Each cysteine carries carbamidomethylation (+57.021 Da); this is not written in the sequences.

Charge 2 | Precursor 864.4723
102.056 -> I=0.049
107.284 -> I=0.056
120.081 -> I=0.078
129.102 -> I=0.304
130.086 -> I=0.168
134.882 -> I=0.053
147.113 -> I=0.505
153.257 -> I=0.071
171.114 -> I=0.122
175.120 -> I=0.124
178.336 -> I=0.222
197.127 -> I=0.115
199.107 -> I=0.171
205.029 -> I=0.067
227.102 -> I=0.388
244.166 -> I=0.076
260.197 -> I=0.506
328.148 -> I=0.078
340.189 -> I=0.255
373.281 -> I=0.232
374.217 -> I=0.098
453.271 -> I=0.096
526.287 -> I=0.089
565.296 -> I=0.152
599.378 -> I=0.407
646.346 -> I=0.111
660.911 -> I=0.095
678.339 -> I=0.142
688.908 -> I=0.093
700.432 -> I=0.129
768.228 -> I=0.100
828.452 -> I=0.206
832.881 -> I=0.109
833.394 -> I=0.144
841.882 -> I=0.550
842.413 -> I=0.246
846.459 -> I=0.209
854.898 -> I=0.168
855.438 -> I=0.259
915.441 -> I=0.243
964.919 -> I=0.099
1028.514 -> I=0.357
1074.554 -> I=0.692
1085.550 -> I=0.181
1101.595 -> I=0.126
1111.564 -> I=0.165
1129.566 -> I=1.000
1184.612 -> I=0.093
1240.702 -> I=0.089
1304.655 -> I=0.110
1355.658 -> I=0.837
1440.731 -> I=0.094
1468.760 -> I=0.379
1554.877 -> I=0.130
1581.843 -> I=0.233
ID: VALCN(+0.98)RAELTPELLK
How sure: good
Alternative assignments: none in contention
Molecular formula: C75H130N20O24S; Precursor error: +0.7 ppm; Backbone bonds with an ion: 7 of 14; Taxon: Homo sapiens; Neutral mass: 1726.930 Da; Residues whose order the peaks leave open: V1-A2, L3-E8, P11-E12
Ion assignments:
imm. E 102.056
y1-H2O 129.102
y1-NH3 130.086
y1 147.113
b2 171.114
int(TP) 199.107
int(PE) 227.102
y2 260.197
int(PEL) 340.189
y3 373.281
int(PELL) 453.271
b10++ 565.296
y5 599.378
b12++ 678.339
y6 700.432
b8 915.441
b9 1028.514
b10-H2O 1111.564
b10 1129.566
b12 1355.658
b13 1468.760
b14 1581.843

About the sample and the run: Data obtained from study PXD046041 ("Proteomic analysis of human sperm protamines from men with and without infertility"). Taxonomy: Homo sapiens. Experimental condition: material: sperm; extract: acid-extracted protamines, gel bands of protamine 1 and 2. The enzyme used for digestion was trypsin. These spectra were measured on Orbitrap Fusion Lumos.